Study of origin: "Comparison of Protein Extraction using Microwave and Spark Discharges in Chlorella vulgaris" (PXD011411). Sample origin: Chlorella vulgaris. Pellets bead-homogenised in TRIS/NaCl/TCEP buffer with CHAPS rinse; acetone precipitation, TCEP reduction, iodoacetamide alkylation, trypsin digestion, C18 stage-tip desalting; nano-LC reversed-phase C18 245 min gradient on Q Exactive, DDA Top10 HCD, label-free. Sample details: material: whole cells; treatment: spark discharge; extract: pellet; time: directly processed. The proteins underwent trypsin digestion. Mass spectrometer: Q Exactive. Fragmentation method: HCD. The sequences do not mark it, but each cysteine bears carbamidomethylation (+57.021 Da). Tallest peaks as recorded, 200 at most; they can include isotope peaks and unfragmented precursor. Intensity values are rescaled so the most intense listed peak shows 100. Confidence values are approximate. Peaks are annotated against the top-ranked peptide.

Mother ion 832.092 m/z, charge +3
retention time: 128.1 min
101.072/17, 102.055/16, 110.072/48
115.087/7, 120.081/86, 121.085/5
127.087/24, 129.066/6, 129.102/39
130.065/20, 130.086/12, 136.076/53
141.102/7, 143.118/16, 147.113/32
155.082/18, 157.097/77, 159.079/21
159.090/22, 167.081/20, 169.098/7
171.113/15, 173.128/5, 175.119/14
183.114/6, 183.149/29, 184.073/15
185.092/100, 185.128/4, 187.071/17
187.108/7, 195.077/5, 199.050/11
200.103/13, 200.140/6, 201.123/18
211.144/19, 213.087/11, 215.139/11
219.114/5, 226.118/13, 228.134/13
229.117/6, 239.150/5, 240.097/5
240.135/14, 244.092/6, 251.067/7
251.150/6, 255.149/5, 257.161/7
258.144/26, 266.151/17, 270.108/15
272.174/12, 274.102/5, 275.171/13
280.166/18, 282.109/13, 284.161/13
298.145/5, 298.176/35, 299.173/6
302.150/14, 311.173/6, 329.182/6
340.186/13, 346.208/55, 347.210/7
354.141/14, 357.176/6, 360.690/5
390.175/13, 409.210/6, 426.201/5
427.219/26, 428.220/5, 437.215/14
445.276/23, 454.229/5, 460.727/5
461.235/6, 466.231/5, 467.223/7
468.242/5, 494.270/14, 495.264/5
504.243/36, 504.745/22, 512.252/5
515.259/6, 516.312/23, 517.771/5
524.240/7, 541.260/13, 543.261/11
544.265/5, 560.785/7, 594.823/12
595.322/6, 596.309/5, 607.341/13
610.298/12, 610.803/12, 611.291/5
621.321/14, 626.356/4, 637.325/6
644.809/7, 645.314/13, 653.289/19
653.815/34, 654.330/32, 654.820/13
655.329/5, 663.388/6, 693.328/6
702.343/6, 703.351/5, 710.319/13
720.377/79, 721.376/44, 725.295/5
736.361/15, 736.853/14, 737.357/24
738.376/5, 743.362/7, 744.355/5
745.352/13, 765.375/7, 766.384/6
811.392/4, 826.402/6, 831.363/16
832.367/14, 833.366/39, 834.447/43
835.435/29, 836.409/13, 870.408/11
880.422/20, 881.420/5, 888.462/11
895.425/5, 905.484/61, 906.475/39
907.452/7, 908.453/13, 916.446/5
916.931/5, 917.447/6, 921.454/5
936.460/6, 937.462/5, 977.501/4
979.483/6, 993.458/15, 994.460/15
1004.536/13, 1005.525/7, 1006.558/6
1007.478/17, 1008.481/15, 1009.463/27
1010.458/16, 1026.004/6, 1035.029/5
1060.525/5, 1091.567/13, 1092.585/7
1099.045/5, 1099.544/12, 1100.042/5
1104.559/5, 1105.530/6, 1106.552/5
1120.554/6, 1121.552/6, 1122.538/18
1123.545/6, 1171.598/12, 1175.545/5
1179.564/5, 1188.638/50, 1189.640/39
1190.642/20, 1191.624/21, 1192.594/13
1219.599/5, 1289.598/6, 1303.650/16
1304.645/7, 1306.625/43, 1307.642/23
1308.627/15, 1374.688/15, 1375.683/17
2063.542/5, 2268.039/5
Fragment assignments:
* 147.113 = y1 +K
* 275.171 = y2 +Q
* 346.208 = y3 +A
* 445.276 = y4 +V
* 516.312 = y5 +A
* 663.388 = y6 +F
* 834.447 = y8 +NG
* 905.484 = y9 +A
* 1188.638 = y12 +PSV
* 594.823 = y12^2+
* 1303.650 = y13 +D
* 1374.688 = y14 +A
* 977.501 = y19^2+
* 1099.045 = y21^2+ +EN
* 185.092 = b2 +SP
* 298.176 = b3 +L
* 427.219 = b4 +E
* 541.260 = b5 +N
* 1007.478 = b9
* 504.243 = b9^2+
* 1120.554 = b10 +L
* 560.785 = b10^2+
* 596.309 = b11^2+ +A
* 1306.625 = b12 +D
* 653.815 = b12^2+
* 702.343 = b13^2+ +P
* 916.446 = b18^2+
* 129.102 = y1-H2O
* 130.086 = y1-NH3
* 257.161 = y2-H2O
* 258.144 = y2-NH3
* 329.182 = y3-NH3
* 888.462 = y9-NH3
* 494.270 = y10-NH3^2+
* 1171.598 = y12-NH3
* 1026.004 = y20-NH3^2+
* 167.081 = b2-H2O
* 280.166 = b3-H2O
* 409.210 = b4-H2O
* 524.240 = b5-NH3
* 637.325 = b6-NH3
* 1289.598 = b12-NH3
* 644.809 = b12-H2O^2+
* 693.328 = b13-H2O^2+
* 736.853 = b14-H2O^2+
* 157.097 = a2
* 979.483 = a9
* 143.118 = int. VA-CO
* 169.098 = int. SV-H2O
* 171.113 = int. VA
* 173.128 = int. LS-CO
* 183.114 = int. LS-H2O
* 183.149 = int. PL-CO
* 185.128 = int. LA
* 187.071 = int. AD
* 187.108 = int. SV
* 200.103 = int. AQ
* 200.140 = int. NL-CO
* 201.123 = int. LS
* 211.144 = int. PL
* 213.087 = int. DP
* 219.114 = int. FA
* 228.134 = int. NL
* 244.092 = int. EN
* 251.150 = int. HL
* 266.151 = int. PSV-H2O
* 284.161 = int. PSV
* 299.173 = int. VAQ
* 340.186 = int. PLE
* 354.141 = int. SEH
* 357.176 = int. LEN
* 390.175 = int. ANGF
* 437.215 = int. HLAD
* 454.229 = int. PLEN
* 467.223 = int. LSEH
* 101.072 = Q immonium
* 102.055 = E immonium
* 110.072 = H immonium
* 120.081 = F immonium
* 121.085 = F immonium isotope
* 347.210 = y3 isotope
* 428.220 = b4 isotope
* 504.745 = b9^2+ isotope
* 595.322 = y12^2+ isotope
* 737.357 = b14-H2O^2+ isotope
* 1008.481 = b9 isotope
* 1099.544 = y21^2+ isotope
* 1100.042 = y21^2+ 2nd isotope
* 1121.552 = b10 isotope
* 1189.640 = y12 isotope
* 1190.642 = y12 2nd isotope
* 1304.645 = y13 isotope
* 1375.683 = y14 isotope
First choice: SPLENLSEHLADPSVANGFAVAQK (99%)
Modified residues: none; Calculated monoisotopic mass: 2493.2500 Da; Matched intensity: 56%; Backbone bonds with an ion: 17 of 23; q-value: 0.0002; Protein match: Chlorophyll a-b binding protein, chloroplastic (D9Q98_002614, A0A9D4YZI8); Residues: 224-247; Protein's organism: Chlorella vulgaris; Observed mass: 2493.254 Da; Order not shown by the fragments: S1-P2, L6-H9, S14-V15, N17-G18